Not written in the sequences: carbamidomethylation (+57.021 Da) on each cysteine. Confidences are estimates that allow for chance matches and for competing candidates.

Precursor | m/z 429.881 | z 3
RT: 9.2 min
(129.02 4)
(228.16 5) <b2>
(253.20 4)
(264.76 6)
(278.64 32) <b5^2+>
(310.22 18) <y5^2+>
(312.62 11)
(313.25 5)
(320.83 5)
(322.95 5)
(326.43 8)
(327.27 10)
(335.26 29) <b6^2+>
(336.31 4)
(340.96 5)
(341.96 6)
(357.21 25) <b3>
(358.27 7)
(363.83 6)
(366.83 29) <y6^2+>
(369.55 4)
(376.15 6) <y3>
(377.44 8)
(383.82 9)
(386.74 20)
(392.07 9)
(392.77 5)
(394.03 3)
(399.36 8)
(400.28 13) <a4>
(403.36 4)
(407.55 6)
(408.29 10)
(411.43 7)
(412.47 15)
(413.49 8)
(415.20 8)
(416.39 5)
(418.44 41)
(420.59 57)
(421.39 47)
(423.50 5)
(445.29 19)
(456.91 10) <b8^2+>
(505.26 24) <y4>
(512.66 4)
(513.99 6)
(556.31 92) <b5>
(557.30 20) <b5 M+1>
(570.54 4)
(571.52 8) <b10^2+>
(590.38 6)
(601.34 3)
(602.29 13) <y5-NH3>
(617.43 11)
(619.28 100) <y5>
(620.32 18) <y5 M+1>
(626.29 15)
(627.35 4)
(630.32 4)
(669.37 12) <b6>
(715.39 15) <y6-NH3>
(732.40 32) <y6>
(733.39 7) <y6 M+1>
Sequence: RAEAQINENDK
Chance of being right: 99%
Formula: C51H86N18O21 | Monoisotopic mass: 1286.6215 Da | Explained intensity: 54% | Bonds covered: 7 of 10 | From protein: Uncharacterized protein YmcA (ymcA, O31779) | Organism: Bacillus subtilis | Precursor neutral mass: 1286.621 Da

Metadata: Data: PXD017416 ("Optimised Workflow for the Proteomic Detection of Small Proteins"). The sample derives from Bacillus subtilis subsp. subtilis str. 168. Conditions of this sample: strain: 168 trp+; material: cells (intracellular proteins); extract: Lys-C digest; method: LTQ Orbitrap Elite, CID. The data were collected using CID fragmentation. Fragment tolerance: 0.5 m/z.